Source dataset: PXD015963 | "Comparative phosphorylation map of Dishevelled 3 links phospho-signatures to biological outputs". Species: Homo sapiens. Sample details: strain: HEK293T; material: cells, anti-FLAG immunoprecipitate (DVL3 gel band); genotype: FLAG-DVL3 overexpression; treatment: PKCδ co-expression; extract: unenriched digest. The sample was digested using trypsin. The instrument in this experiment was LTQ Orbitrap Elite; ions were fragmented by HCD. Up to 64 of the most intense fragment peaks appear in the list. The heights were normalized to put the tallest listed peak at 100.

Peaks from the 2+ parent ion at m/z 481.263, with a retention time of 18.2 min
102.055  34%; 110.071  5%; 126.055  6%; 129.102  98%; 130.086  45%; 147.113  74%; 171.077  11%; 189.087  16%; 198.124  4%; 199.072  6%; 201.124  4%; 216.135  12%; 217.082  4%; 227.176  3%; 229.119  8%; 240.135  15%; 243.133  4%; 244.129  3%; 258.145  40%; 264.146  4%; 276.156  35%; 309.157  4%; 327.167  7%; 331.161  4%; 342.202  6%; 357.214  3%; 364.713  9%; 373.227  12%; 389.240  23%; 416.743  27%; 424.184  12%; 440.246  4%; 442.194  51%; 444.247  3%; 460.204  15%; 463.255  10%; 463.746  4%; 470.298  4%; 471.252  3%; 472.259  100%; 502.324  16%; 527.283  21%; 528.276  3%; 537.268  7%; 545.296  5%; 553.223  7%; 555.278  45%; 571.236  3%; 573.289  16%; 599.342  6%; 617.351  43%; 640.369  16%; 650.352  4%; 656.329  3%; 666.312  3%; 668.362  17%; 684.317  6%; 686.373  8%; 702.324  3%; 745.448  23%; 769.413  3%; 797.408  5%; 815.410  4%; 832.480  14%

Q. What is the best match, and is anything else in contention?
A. ESKDILEK
Match confidence: 0.99

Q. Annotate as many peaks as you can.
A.
y1 +K: 147.113
y2 +E: 276.156
y3 +L: 389.240
y4 +I: 502.324
y5 +D: 617.351
y6 +K: 745.448
y6 2+: 373.227
y7 +S: 832.480
y7 2+: 416.743
b2 +ES: 217.082
b4 +KD: 460.204
b5 +I: 573.289
b6 +L: 686.373
b7 +E: 815.410
y1-H2O: 129.102
y1-NH3: 130.086
y2-H2O: 258.145
y5-H2O: 599.342
y6-NH3 2+: 364.713
b2-H2O: 199.072
b3-H2O: 327.167
b4-H2O: 442.194
b5-H2O: 555.278
b6-H2O: 668.362
b7-H2O: 797.408
a1: 102.055
a2: 189.087
a5: 545.296
parent-H2O 2+: 472.259
int. SK-H2O: 198.124
int. DI-CO: 201.124
int. SK: 216.135
int. IL: 227.176
int. DI: 229.119
int. LE: 243.133
int. KD: 244.129
int. SKD: 331.161
int. DIL: 342.202
int. KDI: 357.214
int. SKDI: 444.247
int. KDIL: 470.298